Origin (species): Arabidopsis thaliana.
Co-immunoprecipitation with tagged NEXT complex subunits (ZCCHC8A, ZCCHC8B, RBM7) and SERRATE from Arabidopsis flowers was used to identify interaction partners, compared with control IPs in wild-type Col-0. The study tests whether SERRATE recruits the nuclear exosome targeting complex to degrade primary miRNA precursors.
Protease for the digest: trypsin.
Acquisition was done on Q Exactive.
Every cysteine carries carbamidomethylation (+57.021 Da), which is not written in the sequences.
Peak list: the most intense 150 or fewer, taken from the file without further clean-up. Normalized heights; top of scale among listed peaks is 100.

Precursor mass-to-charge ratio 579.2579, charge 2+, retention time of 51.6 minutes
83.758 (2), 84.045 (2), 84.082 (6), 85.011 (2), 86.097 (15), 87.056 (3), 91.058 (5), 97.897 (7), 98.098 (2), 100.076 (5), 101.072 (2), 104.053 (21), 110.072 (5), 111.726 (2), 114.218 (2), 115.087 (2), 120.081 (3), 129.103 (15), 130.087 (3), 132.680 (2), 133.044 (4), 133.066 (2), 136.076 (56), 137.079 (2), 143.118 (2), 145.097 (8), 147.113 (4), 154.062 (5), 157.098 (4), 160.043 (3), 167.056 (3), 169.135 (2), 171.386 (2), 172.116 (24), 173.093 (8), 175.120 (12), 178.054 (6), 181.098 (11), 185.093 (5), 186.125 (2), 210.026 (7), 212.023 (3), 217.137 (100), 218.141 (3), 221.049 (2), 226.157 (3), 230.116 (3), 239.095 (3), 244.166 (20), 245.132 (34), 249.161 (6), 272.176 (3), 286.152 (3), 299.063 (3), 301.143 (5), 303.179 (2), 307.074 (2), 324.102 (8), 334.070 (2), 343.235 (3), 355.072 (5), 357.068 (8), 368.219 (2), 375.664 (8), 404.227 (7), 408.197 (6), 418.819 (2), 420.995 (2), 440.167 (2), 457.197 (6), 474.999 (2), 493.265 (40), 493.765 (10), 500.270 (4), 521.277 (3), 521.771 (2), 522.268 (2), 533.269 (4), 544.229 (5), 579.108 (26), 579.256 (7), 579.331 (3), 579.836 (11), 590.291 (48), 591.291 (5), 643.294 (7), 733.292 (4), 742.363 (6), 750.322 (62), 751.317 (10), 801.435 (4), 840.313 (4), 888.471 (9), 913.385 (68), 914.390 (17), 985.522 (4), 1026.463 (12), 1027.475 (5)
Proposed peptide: MLYCGETQR
Chance of being right: 0.99
Next best: none found
Modified residues: only the fixed ones; Monoisotopic mass: 1156.5005 Da; Precursor error: +0.6 ppm; Backbone bonds with an ion: 8 of 8; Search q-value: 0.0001; Residues the ladder does not order: none
Peak annotations: a2 = 217.137, y7 = 913.385, y6 = 750.322, imm Y = 136.076, y5 = 590.291, b2 = 245.132, imm M = 104.053, y7 13C = 914.390, imm L/I = 86.097, y1 = 175.120, y8 = 1026.463, internal YC = 324.102, y6++ = 375.664, y3 = 404.227, precursor++ = 579.256, y7++ = 457.197, b3 = 408.197, y5 13C = 591.291, y8 13C = 1027.475, y6-NH3 = 733.292, imm C(cam) = 133.044, y4 = 533.269, a2 13C = 218.141, internal TQ = 230.116, y2-NH3 = 286.152, y2 = 303.179, imm Y 13C = 137.079, imm Q = 101.072, imm E-H2O = 84.045
Another precursor seems to contribute: ATPSETEVVPK, 2+, precursor 579.31. Ions: y1 = 147.113, b2 = 173.093, y2 = 244.166, y3 = 343.235, y7 = 801.435, y8 = 888.471, y9 = 985.522